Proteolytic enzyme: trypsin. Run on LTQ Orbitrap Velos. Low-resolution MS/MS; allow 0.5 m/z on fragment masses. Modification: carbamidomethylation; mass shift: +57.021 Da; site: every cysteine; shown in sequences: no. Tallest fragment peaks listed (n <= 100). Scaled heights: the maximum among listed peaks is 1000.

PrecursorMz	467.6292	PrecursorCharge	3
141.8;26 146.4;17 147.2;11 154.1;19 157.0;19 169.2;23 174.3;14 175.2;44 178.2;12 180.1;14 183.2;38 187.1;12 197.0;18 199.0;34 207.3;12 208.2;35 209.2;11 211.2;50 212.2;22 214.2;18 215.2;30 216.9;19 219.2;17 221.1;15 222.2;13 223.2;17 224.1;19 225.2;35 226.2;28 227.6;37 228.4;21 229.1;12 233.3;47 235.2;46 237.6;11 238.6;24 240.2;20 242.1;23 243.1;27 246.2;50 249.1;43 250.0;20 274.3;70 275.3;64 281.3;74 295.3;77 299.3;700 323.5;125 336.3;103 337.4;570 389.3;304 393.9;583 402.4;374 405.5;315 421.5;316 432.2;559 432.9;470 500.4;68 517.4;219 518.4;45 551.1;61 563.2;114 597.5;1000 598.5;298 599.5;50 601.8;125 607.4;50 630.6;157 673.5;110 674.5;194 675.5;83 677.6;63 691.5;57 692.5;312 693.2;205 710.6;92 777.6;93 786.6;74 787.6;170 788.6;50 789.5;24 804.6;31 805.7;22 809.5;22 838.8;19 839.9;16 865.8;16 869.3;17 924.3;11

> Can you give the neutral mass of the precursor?
Neutral mass = 3 × (m/z − 1.00728) = 1399.866 Da.

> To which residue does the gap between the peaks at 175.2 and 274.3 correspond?
gap=99.1; residue=valine (V); residue mass=99.1

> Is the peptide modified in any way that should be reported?
No, nothing to report.

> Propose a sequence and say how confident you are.
QAIHLQIPILVR (99%)

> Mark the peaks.
175.2 y1
274.3 y2
500.4 y4
597.5 y5
299.3 y5(2+)
710.6 y6
601.8 y10(2+)
563.2 b5
691.5 b6
804.6 b7
183.2 b2-NH3
295.3 b3-H2O
673.5 b6-H2O
674.5 b6-NH3
337.4 b6-H2O(2+)
787.6 b7-NH3
393.9 b7-H2O(2+)
598.5 y5 iso1
675.5 b6-NH3 iso1
788.6 b7-NH3 iso1

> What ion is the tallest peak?
Peak m/z 597.5 -> y5: the last 5 residues (PILVR), charge 1+.

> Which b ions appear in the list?
b5, b6 and b7.

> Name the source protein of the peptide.
(thale cress) hypothetical protein (AT9943_LOCUS18035, A0A7G2F4B1), residues 961 to 972; it is shared, with other genes numbering 4.